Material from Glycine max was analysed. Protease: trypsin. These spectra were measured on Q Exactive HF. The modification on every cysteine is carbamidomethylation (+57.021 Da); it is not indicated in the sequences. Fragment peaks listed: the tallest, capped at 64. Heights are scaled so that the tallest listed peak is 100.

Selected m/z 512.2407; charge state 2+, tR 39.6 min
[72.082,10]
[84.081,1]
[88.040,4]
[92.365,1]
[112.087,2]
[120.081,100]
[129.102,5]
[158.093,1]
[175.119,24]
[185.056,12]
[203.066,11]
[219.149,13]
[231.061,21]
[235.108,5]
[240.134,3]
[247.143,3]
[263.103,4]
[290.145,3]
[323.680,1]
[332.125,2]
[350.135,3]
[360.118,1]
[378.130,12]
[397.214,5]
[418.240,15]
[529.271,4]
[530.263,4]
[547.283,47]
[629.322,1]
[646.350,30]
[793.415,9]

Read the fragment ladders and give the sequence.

The precursor's neutral mass is 1022.467 Da, given m/z 512.2407 and charge 2+.

y series, C-terminal end first, starting from the mass of water plus a proton (19.018):
y1 175.119: +156.101 = R
y2 290.145: +115.026 = D
y3 418.240: +128.095 = K
y4 547.283: +129.043 = E
y5 646.350: +99.067 = V
y6 793.415: +147.065 = F
Whole peptide (MH+) minus the last y ion: 230.06 = possibly D + D

From a start of one proton (1.007), the b ions read from the N-terminal end:
b2 231.061: +230.054 = possibly D + D
b3 378.130: +147.069 = F

These steps get as far as {230.054}FVEKDR, leaving the gaps open.

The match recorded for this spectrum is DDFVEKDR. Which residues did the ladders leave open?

DD weighs 230.054, for the gap of 230.054.
Calculated mass 1022.467 Da; observed 1022.467 Da.

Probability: 99%
Ion assignments: immonium V 72.08 | immonium K-NH3 84.08 | a1 88.04 | immonium R-NH3 112.09 | immonium F 120.08 | y1-NH3 158.09 | y1 175.12 | a2 203.07 | int FV-CO 219.15 | b2 231.06 | int DF-CO 235.11 | int FV 247.14 | int DF 263.10 | y2 290.15 | y5(2+) 323.68 | a3 350.14 | b3-H2O 360.12 | b3 378.13 | y6(2+) 397.21 | y3 418.24 | y4-H2O 529.27 | y4 547.28 | y5-NH3 629.32 | y5 646.35 | y6 793.42